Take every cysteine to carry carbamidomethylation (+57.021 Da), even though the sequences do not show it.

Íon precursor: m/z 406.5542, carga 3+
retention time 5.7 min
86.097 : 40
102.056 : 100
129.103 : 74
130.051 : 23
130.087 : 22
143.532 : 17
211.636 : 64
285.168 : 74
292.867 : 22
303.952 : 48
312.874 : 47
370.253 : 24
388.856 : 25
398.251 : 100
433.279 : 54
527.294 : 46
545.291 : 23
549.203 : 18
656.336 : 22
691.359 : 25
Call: RQLEEESKAK
Chance of being right: 99%
PTMs: none
Molecular formula: C50H88N16O19
Monoisotopic mass: 1216.6412 Da
Bonds covered: 5 of 9
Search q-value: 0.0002
Measured neutral mass: 1216.641 Da
Residues the ladder does not order: R1-Q2, S7-K10
Assigned peaks: 86.10 is imm. L/I | 102.06 is imm. E | 129.10 is y1-H2O | 130.09 is y1-NH3 | 285.17 is b2 | 370.25 is a3 | 398.25 is b3 | 433.28 is y4 | 527.29 is b4 | 545.29 is y5-NH3 | 656.34 is b5 | 691.36 is y6

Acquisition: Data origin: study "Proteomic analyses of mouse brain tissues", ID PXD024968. Sample source (organism): Mus musculus. Enzymatic digestion was performed using trypsin. Instrument: Q Exactive HF (fragmentation by HCD).